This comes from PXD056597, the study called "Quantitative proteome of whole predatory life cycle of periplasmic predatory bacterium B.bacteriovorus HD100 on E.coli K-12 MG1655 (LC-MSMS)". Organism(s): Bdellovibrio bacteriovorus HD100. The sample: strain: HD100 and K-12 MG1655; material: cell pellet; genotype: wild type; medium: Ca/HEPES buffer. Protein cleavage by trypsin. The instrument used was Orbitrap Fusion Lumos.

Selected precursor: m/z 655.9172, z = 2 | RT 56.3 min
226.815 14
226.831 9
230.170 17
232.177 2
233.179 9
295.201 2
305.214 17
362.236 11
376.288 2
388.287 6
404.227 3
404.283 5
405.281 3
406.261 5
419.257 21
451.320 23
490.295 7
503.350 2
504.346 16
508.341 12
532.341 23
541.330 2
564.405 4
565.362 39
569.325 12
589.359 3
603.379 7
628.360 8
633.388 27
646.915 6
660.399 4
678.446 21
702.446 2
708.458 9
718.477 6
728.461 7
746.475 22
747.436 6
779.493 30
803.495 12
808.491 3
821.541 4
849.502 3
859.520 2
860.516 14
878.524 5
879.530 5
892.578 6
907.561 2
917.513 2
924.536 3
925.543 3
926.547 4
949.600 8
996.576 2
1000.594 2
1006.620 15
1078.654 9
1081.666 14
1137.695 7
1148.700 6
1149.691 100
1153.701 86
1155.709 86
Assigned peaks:
mz,ion
451.320,y1
508.341,y2
565.362,y3
678.446,y4
779.493,y5
892.578,y6
949.600,y7
362.236,b1
419.257,b2
532.341,b3
633.388,b4
746.475,b5
803.495,b6
860.516,b7
728.461,b5-H2O
504.346,a3
718.477,a5
646.915,parent-H2O^2+
305.214,cleaved tag
Possible peptides:
1. [TMTpro]-GGITLGGK[TMTpro], confident, 99%
Theoretical neutral mass: 1309.8215 Da
Precursor mass error: -1.2 ppm
Cleavages seen: 7 of 7
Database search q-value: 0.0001
Order not fixed by the main ion series: none